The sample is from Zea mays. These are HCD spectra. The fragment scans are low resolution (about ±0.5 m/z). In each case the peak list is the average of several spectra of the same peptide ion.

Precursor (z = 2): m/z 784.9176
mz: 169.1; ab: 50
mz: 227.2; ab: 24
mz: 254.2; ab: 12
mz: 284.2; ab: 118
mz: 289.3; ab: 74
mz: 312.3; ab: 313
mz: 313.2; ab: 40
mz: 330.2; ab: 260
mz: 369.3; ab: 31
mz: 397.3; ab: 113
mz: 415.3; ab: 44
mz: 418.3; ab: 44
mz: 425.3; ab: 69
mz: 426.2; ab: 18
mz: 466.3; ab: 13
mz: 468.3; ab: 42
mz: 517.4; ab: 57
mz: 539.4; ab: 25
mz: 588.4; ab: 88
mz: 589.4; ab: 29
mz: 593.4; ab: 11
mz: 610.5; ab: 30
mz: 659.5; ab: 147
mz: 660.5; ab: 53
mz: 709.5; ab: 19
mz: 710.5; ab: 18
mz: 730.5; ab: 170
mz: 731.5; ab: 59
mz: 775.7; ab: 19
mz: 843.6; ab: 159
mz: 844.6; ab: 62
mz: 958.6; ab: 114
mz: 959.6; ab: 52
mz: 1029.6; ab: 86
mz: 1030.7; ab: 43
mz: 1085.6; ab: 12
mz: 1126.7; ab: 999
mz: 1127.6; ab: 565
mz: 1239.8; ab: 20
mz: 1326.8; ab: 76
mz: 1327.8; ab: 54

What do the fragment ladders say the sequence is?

The 2+ precursor ion, m/z 784.9176, has neutral mass 1567.821 Da.

y series, C-terminal end first, starting from the mass of water plus a proton (19.018):
y? 289.3: +270.3 = a gap consistent with N + R
y? 418.3: +129.0 = E
y? 517.4: +99.1 = V
y? 588.4: +71.0 = A
y? 659.5: +71.1 = A
y? 730.5: +71.0 = A
y? 843.6: +113.1 = L/I
y? 958.6: +115.0 = D
y? 1029.6: +71.0 = A
y? 1126.7: +97.1 = P
y? 1239.8: +113.1 = L/I
y? 1326.8: +87.0 = S
What remains between the final y ion and the whole peptide (MH+)? 242.0 = a gap consistent with E + L/I, or K/Q + N

These singly charged ions give only part of the sequence: <242.0>SLPADLAAAVE<270.3>. Mass does not tell L from I, so L stands for either.

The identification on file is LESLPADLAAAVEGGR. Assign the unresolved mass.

242.0 = LE (calculated 242.127)
270.3 = GGR (calculated 270.144)
The whole peptide comes to 1567.821 Da, against 1567.821 measured.

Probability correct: 0.99
Peak assignments: y(3) at 289.3 | b(3)-H2O at 312.3 | b(3) at 330.2 | a(4) at 415.3 | y(4) at 418.3 | b(4)-H2O at 425.3 | b(4)-H2O isotope at 426.2 | y(5) at 517.4 | y(6) at 588.4 | y(6) isotope at 589.4 | b(6)-H2O at 593.4 | y(7) at 659.5 | y(7) isotope at 660.5 | y(8) at 730.5 | y(8) isotope at 731.5 | y(9) at 843.6 | y(9) isotope at 844.6 | y(10) at 958.6 | y(10) isotope at 959.6 | y(11) at 1029.6 | y(11) isotope at 1030.7 | y(12) at 1126.7 | y(12) isotope at 1127.6 | y(13) at 1239.8 | y(14) at 1326.8 | y(14) isotope at 1327.8